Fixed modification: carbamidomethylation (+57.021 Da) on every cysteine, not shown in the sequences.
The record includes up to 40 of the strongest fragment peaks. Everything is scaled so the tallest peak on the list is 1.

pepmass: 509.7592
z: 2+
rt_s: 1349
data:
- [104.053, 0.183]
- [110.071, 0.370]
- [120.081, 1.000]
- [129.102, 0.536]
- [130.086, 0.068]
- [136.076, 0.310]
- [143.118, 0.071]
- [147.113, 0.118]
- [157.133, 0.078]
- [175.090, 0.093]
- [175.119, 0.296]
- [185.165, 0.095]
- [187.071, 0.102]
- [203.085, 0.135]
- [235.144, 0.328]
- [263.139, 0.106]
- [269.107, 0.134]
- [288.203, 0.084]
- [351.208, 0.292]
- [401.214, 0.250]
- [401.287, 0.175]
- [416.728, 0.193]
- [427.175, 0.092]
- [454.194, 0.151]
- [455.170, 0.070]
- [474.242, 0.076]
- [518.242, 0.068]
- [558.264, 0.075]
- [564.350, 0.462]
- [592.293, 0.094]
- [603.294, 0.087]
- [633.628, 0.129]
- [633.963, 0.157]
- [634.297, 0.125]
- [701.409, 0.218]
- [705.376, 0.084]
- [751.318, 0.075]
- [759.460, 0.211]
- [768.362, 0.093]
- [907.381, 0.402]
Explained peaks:
104.053 → immonium M
110.071 → immonium H
136.076 → immonium Y
175.119 → y1
187.071 → b2
288.203 → y2
351.208 → y5++
401.287 → y3
416.728 → y6++
427.175 → a4
455.170 → b4
474.242 → y7++
564.350 → y4
701.409 → y5
Possible peptides:
- ADMHYIIR, probability 0.99
Theoretical neutral mass: 1017.5066 Da | Source protein: Peptidase T (pepT, P65804) | Organism: Escherichia coli | Observed mass: 1017.504 Da | Residues whose order the peaks leave open: none

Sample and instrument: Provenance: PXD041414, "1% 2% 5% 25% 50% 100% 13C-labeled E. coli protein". The sample originates from Escherichia coli. Escherichia coli was grown in M9 medium with glucose at several 13C atom abundances (natural abundance up to 99%) to provide partially labelled proteomes for developing and testing Aerith, a software tool that simulates and visualises isotopic envelopes of labelled peptides and metabolites. A few 50% runs were re-acquired with different precursor isolation windows. The sample: material: cells; medium: M9 minimal medium with glucose; extract: TCA-acetone protein extract, FASP tryptic digest; treatment: 13C-glucose labelling; dose: 5% 13C atom abundance. Proteins were proteolysed with trypsin. These are HCD spectra acquired on Orbitrap Fusion.